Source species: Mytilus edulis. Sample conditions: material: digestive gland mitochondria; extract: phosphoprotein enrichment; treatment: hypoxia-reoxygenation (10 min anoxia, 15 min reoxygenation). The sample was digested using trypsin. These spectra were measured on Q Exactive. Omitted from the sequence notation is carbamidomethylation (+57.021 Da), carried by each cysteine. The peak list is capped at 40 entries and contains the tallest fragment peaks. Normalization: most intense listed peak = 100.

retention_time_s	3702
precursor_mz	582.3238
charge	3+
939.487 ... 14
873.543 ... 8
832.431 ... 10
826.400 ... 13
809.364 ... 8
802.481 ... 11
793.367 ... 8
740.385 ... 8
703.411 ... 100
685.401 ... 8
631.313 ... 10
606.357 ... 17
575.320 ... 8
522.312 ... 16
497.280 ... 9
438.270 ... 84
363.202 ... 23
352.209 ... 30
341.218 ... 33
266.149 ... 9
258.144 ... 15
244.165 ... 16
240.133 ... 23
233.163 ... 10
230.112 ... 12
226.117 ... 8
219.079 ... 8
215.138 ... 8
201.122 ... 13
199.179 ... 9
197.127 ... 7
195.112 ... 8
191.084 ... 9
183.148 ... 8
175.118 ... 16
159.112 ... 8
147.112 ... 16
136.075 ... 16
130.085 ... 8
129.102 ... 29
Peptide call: GSIVTQNGSVVPPAPPPK (probable)
Chemical formula: C78H129N21O24
Source protein: proton-translocating NAD(P)(+) transhydrogenase (MEDL_67660, A0A8S3VMN0)
Position in protein: 408-425
Observed mass: 1743.950 Da
Stretches of unproven order: G1-I3, V4-V10, P13-A14
Ions assigned: 703.411 [y7] | 438.270 [y4] | 341.218 [y3] | 352.209 [y7^2+] | 129.102 [y1-H2O] | 240.133 [b3-H2O] | 363.202 [internal-PPAP] | 606.357 [y6] | 147.112 [y1] | 244.165 [y2] | 258.144 [b3] | 826.400 [b9-H2O] | 201.122 [internal-SI] | 230.112 [internal-TQ] | 802.481 [y8] | 266.149 [internal-PPA] | 130.085 [y1-NH3] | 195.112 [internal-PP] | 197.127 [internal-VP]